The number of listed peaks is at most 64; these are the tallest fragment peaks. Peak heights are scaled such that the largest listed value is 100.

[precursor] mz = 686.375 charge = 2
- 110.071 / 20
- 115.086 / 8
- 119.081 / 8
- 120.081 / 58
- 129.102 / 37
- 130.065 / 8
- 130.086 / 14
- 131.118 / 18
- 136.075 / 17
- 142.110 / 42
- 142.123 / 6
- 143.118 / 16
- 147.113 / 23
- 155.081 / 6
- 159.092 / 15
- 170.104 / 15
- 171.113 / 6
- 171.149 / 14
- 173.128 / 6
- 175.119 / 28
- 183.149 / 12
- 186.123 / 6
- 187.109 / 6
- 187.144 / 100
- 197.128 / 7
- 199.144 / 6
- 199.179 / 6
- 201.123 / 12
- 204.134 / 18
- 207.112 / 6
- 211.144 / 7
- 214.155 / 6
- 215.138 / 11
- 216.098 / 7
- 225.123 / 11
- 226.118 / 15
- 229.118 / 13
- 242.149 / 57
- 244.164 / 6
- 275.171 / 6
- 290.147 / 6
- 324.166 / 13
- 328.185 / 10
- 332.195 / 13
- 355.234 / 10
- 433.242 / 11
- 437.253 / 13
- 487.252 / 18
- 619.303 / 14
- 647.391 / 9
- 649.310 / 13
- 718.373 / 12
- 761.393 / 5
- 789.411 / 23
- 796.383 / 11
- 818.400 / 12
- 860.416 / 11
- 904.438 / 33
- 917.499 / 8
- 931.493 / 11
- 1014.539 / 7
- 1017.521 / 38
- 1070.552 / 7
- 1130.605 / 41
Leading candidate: LQILDAVSLEDR (99%)
Chemical formula: C59H102N16O21
Theoretical neutral mass: 1370.7405 Da
From protein: Lon protease homolog 2, peroxisomal (Lonp2, Q9DBN5)
Precursor neutral mass: 1370.735 Da
Residues the ladder does not order: L1-Q2, S8-E10
Explained peaks:
  175.119 y1
  214.155 a2
  225.123 b2-NH3
  242.149 b2
  290.147 y2
  355.234 b3
  619.303 y5
  718.373 y6
  789.411 y7
  904.438 y8
  1017.521 y9
  1130.605 y10

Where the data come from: The sample is from Mus musculus. The digesting enzyme was trypsin. MS2 spectra: HCD, acquired on Orbitrap Exploris 480.